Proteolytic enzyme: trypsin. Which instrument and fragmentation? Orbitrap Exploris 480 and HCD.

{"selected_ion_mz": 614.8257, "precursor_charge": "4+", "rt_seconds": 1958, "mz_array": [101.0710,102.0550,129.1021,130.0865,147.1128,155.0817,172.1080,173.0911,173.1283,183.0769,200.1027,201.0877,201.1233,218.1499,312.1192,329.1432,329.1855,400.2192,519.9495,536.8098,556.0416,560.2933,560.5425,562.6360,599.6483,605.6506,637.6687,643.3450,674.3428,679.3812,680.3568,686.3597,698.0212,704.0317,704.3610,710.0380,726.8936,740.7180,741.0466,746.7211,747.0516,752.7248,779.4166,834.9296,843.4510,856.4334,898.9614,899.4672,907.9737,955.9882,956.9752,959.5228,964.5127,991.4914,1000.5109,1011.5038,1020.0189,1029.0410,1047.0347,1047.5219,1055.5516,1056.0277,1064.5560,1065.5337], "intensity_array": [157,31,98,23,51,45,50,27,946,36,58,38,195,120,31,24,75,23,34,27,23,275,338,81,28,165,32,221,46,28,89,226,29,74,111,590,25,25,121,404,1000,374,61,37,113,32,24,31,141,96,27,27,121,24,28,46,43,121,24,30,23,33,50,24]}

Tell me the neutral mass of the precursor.
Subtract 1.00728 from the m/z and multiply the result by 4: 2455.274 Da.

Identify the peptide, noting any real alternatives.
1) SIQAELEQAERELAQKREEAK (confident, 99%)

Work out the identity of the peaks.
immonium Q 101.07 | immonium E 102.06 | y1-H2O 129.10 | y1-NH3 130.09 | y1 147.11 | int QA-CO 172.11 | int AE-CO 173.09 | a2 173.13 | int AE-H2O 183.08 | int QA 200.10 | int AE 201.09 | b2 201.12 | y2 218.15 | int QAE 329.14 | b3 329.19 | b4 400.22 | y13³⁺ 519.95 | y9²⁺ 536.81 | y14³⁺ 562.64 | y15³⁺ 605.65 | y16³⁺ 643.35 | y11²⁺ 679.38 | y17³⁺ 686.36 | b18³⁺ 704.03 | b18³⁺ isotope 704.36 | y18³⁺ 710.04 | b19³⁺ 747.05 | y19³⁺ 752.72 | y13²⁺ 779.42 | y14-NH3²⁺ 834.93 | y14²⁺ 843.45 | y15-H2O²⁺ 898.96 | y15-H2O²⁺ isotope 899.47 | y15²⁺ 907.97 | y8 959.52 | y16²⁺ 964.51 | y17²⁺ 1029.04 | b18-NH3²⁺ 1047.03 | b18²⁺ 1055.55 | y18²⁺ 1064.56

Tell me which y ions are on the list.
y1, y2, y8, y9, y11, y13, y14, y15, y16, y17, y18 and y19.

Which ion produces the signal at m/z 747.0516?
The peak at m/z 747.0516 is b19³⁺: the first 19 residues (SIQAELEQAERELAQKREE), charge 3+.

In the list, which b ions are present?
b2, b3, b4, b18 and b19.